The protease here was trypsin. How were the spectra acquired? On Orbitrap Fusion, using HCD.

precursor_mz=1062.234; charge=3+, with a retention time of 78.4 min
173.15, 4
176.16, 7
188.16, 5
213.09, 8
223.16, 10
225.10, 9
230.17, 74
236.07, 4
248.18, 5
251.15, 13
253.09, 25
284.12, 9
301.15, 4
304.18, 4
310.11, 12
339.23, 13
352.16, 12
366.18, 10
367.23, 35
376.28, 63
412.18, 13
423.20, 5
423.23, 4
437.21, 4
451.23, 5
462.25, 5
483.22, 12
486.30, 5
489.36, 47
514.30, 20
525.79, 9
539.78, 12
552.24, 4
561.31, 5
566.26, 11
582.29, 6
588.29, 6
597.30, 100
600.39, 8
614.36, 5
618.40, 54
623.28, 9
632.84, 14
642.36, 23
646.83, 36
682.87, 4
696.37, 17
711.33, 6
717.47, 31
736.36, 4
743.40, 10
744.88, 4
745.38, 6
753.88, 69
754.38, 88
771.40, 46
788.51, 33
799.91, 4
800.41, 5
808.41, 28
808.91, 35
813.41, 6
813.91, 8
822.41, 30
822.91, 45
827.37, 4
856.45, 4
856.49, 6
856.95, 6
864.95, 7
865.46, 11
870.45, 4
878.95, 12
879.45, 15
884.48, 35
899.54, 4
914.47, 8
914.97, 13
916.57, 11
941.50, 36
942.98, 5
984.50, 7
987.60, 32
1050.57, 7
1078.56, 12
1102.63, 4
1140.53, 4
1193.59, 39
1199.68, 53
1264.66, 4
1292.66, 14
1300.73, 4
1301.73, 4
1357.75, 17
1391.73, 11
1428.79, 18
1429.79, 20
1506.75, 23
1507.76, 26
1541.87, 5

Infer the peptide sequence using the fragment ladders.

The uncharged mass of the precursor at m/z 1062.234 (3+) is 3183.680 Da.

y series read C-terminus first; origin at water plus a proton (19.018):
y1 376.28: +357.26 = K(+229.16)
y2 489.36: +113.08 = L/I
y3 618.40: +129.04 = E
y4 717.47: +99.07 = V
y5 788.51: +71.04 = A
y6 916.57: +128.06 = Q
y7 987.60: +71.03 = A
y8 1102.63: +115.03 = D
y9 1199.68: +97.05 = P
y10 1300.73: +101.05 = T
y11 1357.75: +57.02 = G
y12 1428.79: +71.04 = A
y13 1541.87: +113.08 = L/I
Gap between the last y ion and the whole peptide (MH+): 1642.82 = a gap (residues unknown)

b series, reading in from the N-terminus, initial value a proton (1.007):
b1 367.23: +366.22 = H with the terminal +229.16
b2 514.30: +147.07 = F
b3 642.36: +128.06 = Q
b4 771.40: +129.04 = E
b5 884.48: +113.08 = L/I
b6 941.50: +57.02 = G
b7 1078.56: +137.06 = H
b8 1193.59: +115.03 = D
b9 1292.66: +99.07 = V
b10 1391.73: +99.07 = V
b11 1506.75: +115.02 = D

From b 1506.75, y 1541.87 and the neutral mass: 137.07 = H

Match: [TMT6plex]-HFQELGHDVVDHLAGTPDAQAVEIK[TMT6plex], calculated mass 3183.672 Da. The masses do not tell L from I, so that choice is not read from the ladders.

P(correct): 99%
Peak assignments: {"213.09": "int PD", "223.16": "int HL-CO", "225.10": "int HD-CO", "230.17": "intact tag", "251.15": "int HL", "253.09": "int HD", "284.12": "int PDA", "310.11": "int GHD", "339.23": "a1", "352.16": "int HDV", "366.18": "int DHL", "367.23": "b1", "376.28": "y1", "412.18": "int PDAQ", "423.20": "int LGHD", "437.21": "int ELGH", "451.23": "int HDVV", "462.25": "b6-H2O++", "483.22": "int PDAQA", "486.30": "a2", "489.36": "y2", "514.30": "b2", "539.78": "b7++", "582.29": "int PDAQAV", "588.29": "b8-H2O++", "597.30": "b8++", "600.39": "y3-H2O", "614.36": "a3", "618.40": "y3", "642.36": "b3", "646.83": "b9++", "696.37": "b10++", "717.47": "y4", "743.40": "a4", "744.88": "b11-H2O++", "745.38": "b11-H2O++ isotope", "753.88": "b11++", "754.38": "b11++ isotope", "771.40": "b4", "788.51": "y5", "813.41": "b12-H2O++", "813.91": "b12-H2O++ isotope", "822.41": "b12++", "822.91": "b12++ isotope", "856.49": "a5", "878.95": "b13++", "879.45": "b13++ isotope", "884.48": "b5", "899.54": "y6-NH3", "914.47": "b14++", "914.97": "b14++ isotope", "916.57": "y6", "941.50": "b6", "942.98": "b15++", "984.50": "b16-H2O++", "987.60": "y7", "1050.57": "a7", "1078.56": "b7", "1102.63": "y8", "1193.59": "b8", "1199.68": "y9", "1264.66": "a9", "1292.66": "b9", "1300.73": "y10", "1301.73": "y10 isotope", "1357.75": "y11", "1391.73": "b10", "1428.79": "y12", "1429.79": "y12 isotope", "1506.75": "b11", "1507.76": "b11 isotope", "1541.87": "y13"}